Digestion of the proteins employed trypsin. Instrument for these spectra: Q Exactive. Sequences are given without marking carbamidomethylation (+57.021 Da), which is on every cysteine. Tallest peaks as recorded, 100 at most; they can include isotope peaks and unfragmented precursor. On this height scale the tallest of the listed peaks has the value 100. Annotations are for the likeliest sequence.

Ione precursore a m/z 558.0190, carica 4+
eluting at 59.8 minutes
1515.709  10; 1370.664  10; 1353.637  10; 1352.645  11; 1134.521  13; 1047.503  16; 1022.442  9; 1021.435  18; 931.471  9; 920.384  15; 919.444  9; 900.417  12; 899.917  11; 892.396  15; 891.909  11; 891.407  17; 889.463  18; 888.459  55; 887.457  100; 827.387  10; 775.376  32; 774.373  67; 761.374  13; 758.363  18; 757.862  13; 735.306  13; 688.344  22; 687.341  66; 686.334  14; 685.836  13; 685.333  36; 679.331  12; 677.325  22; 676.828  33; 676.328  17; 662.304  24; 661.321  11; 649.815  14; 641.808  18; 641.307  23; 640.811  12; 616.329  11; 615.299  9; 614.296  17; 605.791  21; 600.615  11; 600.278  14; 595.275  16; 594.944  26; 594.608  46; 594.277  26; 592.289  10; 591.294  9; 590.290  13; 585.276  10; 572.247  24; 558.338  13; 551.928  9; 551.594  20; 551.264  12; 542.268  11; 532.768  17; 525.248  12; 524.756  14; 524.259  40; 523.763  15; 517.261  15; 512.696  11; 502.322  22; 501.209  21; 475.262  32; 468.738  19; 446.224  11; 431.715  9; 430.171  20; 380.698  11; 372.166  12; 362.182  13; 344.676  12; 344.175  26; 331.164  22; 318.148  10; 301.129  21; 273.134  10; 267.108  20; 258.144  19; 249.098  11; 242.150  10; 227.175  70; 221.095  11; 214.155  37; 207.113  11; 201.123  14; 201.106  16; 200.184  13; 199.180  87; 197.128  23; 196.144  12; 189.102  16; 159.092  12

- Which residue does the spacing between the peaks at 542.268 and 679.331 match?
  The difference is 137.063, which corresponds to histidine (H), residue mass 137.059.

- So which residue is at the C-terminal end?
  Alanine (A)

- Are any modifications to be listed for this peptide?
  No reportable modification.

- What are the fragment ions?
  y2 221.095; y3 318.148; b2 242.150; b4 542.268; b5 679.331; b8++ 468.738; b9++ 532.768; b10++ 614.296; b11++ 649.815; b12++ 685.333; b15++ 899.917; b15+++ 600.278; b4-H2O 524.259; b4-NH3 525.248; b5-H2O 661.321; b5-NH3 662.304; b5-H2O++ 331.164; b6-NH3 761.374; b6-H2O++ 380.698; b7-NH3++ 431.715; b8-NH3 919.444; b9-NH3 1047.503; b9-H2O++ 523.763; b11-H2O++ 640.811; b11-NH3++ 641.307; b12-NH3 1352.645; b12-H2O++ 676.328; b12-NH3++ 676.828; b13-NH3 1515.709; b13-H2O++ 757.862; b15-NH3++ 891.407; a2 214.155; internal VTG 258.144; internal AYH 372.166; internal YHE 430.171; internal AYHE 501.209; b15+++ isotope 600.615; b11-NH3++ isotope 641.808; b12-NH3++ isotope 677.325; b12++ isotope 685.836; b12++ 2nd isotope 686.334; b13-H2O++ isotope 758.363; b15-NH3++ isotope 891.909; b15++ isotope 900.417; b12-NH3 isotope 1353.637

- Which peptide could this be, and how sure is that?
  QIYHHVTGQYAAYHELPMA (prob. 0.99)
Probable second peptide in the scan: LIISPDGGVSR/2 at m/z 557.32, with b2 227.175; y5 475.262; y6 590.290; y7 687.341; y8 774.373; y9 887.457